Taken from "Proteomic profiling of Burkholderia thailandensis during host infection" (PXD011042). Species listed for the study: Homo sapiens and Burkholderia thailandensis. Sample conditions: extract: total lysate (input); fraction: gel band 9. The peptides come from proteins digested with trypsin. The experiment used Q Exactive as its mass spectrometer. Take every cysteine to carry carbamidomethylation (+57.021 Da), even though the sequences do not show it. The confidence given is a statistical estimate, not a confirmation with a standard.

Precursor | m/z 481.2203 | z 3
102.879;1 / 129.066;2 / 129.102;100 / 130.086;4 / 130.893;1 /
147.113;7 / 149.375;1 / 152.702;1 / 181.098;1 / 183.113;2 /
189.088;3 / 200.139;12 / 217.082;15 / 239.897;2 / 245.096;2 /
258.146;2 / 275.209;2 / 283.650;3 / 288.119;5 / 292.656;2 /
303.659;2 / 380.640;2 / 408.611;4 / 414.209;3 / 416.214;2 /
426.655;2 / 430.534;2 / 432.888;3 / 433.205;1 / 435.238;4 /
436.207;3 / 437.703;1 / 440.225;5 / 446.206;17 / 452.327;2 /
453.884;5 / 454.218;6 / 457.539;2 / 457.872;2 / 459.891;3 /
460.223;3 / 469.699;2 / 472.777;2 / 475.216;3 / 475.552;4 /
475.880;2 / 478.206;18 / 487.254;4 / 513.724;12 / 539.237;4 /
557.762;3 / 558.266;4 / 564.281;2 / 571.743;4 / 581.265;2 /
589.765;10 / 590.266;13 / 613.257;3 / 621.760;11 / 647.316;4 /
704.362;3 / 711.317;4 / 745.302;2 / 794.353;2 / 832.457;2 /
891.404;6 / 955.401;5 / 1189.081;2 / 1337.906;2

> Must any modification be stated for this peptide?
Yes, specifically oxidation on M7 and oxidation on M8.

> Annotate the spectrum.
147.113 → y(1)
275.209 → y(2)
435.238 → y(3)
564.281 → y(4)
711.317 → y(5)
955.401 → y(7)
478.206 → y(7)²⁺
513.724 → y(8)²⁺
621.760 → y(10)²⁺
457.539 → y(11)³⁺
200.139 → b(2)
416.214 → b(4)
487.254 → b(5)
292.656 → b(6)²⁺
129.102 → y(1)-H2O
130.086 → y(1)-NH3
647.316 → y(5)-CH4SO
794.353 → y(6)-CH4SO
891.404 → y(7)-CH4SO
446.206 → y(7)-CH4SO²⁺
589.765 → y(10)-CH4SO²⁺
183.113 → b(2)-NH3
283.650 → b(6)-H2O²⁺
459.891 → prec-CH4SO³⁺
475.216 → prec-H2O³⁺
288.119 → internal-TDA
457.872 → y(11)³⁺ 13C
460.223 → prec-CH4SO³⁺ 13C
475.552 → prec-H2O³⁺ 13C
590.266 → y(10)-CH4SO²⁺ 13C

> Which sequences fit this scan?
AKTDAPM(ox)M(ox)ECKK
Confidence: very strong, 99%